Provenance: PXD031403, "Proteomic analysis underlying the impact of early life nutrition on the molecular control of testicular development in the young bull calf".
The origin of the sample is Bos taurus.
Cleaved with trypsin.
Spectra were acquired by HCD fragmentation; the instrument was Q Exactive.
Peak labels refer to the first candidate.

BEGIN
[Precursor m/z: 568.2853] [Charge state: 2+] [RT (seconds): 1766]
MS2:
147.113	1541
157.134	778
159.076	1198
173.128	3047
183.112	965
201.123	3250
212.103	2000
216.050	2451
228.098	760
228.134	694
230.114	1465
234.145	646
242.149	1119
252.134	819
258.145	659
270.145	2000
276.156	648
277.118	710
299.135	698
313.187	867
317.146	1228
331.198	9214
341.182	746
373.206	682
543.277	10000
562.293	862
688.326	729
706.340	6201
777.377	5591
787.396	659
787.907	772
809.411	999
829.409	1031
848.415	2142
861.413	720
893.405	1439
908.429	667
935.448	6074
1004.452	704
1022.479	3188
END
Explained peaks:
ion	m/z
y5	543.277
y3	331.198
y6	706.340
y9	935.448
y7	777.377
b2	201.123
y10	1022.479
a2	173.128
y8	848.415
internal SAA-H2O	212.103
b3-H2O	270.145
y1	147.113
internal SAA	230.114
internal SSAA	317.146
internal SA	159.076
b2-H2O	183.112
y3-H2O	313.187
b4-H2O	341.182
y6-H2O	688.326
y2	234.145
Sequence: LSSAAYPDPSK (high, 99%)
Mass error: +0.3 ppm | Bonds covered: 9 of 10 | Neutral mass: 1134.556 Da | Order not fixed by the main ion series: P7-D8